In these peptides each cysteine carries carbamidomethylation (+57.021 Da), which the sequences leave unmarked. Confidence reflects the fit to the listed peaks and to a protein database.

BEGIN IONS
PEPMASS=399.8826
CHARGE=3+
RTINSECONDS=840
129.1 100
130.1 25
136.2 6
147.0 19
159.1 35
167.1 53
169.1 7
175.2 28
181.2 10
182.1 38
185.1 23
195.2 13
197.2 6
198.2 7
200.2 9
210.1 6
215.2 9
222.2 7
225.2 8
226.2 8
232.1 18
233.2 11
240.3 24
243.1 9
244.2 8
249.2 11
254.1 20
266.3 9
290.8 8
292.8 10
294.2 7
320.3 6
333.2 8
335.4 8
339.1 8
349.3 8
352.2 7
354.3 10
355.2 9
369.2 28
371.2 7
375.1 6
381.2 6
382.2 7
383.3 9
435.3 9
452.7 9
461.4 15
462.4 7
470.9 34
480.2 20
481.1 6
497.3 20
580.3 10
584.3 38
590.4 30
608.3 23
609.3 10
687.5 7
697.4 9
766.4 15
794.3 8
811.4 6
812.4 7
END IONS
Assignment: EKPRPEQWK
P(correct): 99%
PTMs: none
Elemental formula: C54H84N16O15
Explained intensity: 37%
Protein match: DENN domain-containing protein 3 (DENND3, A2RUS2)
Position in protein: 9-17
Matched peaks: y1-H2O 129.1; y2^2 167.1; immonium W 159.1; y7^2 470.9; y4 590.4; b6^2 369.2; b5 608.3; y1 147.0; y3 461.4; b5 iso1 609.3; y2 333.2; y5 687.5

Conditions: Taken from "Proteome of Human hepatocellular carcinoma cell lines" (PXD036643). The specimen is from Homo sapiens. Sample conditions: run type: fraction series; strain: HCCLM3; material: cultured cells; health: hepatocellular carcinoma; medium: DMEM with 10% fetal bovine serum; extract: whole-cell lysate tryptic peptides, high-pH reversed-phase fractionated; fraction: 2. The protease used was trypsin. The measurements used Q Exactive HF as the mass spectrometer and HCD for fragmentation. Expect fragment mass errors of up to 0.5 m/z.